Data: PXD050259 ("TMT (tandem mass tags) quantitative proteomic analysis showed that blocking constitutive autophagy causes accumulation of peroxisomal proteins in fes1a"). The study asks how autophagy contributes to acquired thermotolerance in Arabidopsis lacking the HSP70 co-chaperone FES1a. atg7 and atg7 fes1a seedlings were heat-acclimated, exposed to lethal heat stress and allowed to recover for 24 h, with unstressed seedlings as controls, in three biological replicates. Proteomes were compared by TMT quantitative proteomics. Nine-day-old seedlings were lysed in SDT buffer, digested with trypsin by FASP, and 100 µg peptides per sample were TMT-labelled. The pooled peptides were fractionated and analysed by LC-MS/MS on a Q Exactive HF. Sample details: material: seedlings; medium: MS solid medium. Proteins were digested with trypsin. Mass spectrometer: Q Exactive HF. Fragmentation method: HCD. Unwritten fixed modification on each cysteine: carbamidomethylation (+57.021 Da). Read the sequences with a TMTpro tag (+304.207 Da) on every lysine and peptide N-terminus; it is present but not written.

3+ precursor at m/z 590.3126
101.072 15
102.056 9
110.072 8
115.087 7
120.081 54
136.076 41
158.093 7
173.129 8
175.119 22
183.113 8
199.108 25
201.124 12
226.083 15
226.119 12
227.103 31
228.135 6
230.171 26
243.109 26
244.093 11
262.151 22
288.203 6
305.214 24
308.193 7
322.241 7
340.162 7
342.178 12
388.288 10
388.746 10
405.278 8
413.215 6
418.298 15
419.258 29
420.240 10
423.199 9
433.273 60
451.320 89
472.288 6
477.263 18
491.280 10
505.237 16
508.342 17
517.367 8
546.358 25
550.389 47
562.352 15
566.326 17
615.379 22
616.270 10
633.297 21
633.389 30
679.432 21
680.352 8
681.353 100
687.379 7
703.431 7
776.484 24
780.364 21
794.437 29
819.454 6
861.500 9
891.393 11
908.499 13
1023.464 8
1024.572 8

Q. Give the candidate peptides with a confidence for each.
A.
  QLSLDQFQNESR 0.99

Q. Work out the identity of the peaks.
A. 433.273: b1, 120.081: imm. F, 633.389: b3, 546.358: b2, 305.214: cleaved tag, 615.379: b3-H2O, 262.151: y2, 175.119: y1, 780.364: y6, 633.297: y5, 505.237: y4, 101.072: imm. Q, 891.393: y7-NH3, 616.270: y5-NH3, 861.500: b5, 102.056: imm. E, 405.278: a1, 158.093: y1-NH3

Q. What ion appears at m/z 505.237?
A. That's y4 at m/z 505.237, in other words the last 4 residues (NESR), charge 1+.

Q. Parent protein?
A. Serine/threonine-protein phosphatase BSL1 (BSL1, Q8L7U5), residues 489 to 500; it is shared, with other genes numbering 2.

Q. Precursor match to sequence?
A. The expected m/z is 590.3098, making the error +4.7 ppm.

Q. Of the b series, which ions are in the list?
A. b1, b2, b3 and b5.